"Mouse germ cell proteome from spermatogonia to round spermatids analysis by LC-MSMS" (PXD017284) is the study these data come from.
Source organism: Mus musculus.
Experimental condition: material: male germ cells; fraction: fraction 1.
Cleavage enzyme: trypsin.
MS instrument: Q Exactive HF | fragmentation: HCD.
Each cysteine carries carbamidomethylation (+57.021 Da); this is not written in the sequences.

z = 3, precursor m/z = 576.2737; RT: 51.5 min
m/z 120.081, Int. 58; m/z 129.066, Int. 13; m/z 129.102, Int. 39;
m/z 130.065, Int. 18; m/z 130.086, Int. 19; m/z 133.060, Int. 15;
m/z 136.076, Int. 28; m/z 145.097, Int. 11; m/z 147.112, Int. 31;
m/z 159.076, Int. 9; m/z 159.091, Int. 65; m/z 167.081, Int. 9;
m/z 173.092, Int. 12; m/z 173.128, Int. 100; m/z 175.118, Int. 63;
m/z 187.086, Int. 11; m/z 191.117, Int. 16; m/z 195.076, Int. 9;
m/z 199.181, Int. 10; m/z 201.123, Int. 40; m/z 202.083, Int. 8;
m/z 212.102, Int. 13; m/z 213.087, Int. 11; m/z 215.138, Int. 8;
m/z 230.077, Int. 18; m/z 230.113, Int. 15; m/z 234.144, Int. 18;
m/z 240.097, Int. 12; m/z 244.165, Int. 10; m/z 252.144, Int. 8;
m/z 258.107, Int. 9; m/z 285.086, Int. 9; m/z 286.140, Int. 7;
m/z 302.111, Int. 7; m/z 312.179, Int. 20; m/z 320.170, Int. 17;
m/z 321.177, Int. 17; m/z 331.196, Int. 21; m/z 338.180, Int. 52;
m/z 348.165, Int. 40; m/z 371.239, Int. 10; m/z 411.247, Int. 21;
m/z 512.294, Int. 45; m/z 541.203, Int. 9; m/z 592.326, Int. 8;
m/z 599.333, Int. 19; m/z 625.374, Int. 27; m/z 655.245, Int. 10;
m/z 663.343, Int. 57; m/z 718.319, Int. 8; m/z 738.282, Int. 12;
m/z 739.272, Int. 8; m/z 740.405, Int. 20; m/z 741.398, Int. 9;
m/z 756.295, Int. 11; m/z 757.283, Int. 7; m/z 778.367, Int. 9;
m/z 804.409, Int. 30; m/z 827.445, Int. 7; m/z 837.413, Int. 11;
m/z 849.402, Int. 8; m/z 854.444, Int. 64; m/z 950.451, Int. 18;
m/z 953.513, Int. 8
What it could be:
1. QEWDNTVNDLTVHR [firm, 99%]
Modified residues: none; Molecular formula: C73H111N23O26; Precursor error: -4.5 ppm; Explained intensity: 31%; Bonds covered: 9 of 13; Protein match: Spindle and centriole-associated protein 1 (Spice1, Q8C804); Position in protein: 29-42; Taxon: Mus musculus; Observed mass: 1725.799 Da; Residues whose order the peaks leave open: Q1-E2, W3-T6
Fragment matches:
- imm. W, 159.091
- y1+, 175.118
- a2+, 230.113
- b2-H2O+, 240.097
- b2+, 258.107
- y2+, 312.179
- y3+, 411.247
- y4+, 512.294
- b4-H2O+, 541.203
- y5+, 625.374
- b5-H2O+, 655.245
- y6+, 740.405
- b6-H2O+, 756.295
- b6-NH3+, 757.283
- y7-NH3+, 837.413
- y7+, 854.444
- y8+, 953.513
Probable co-eluting peptide: SITADPLDYR (2+), giving b2+ 201.123, y2+ 338.180, y5+ 663.343, y6+ 778.367, y7+ 849.402, y8+ 950.451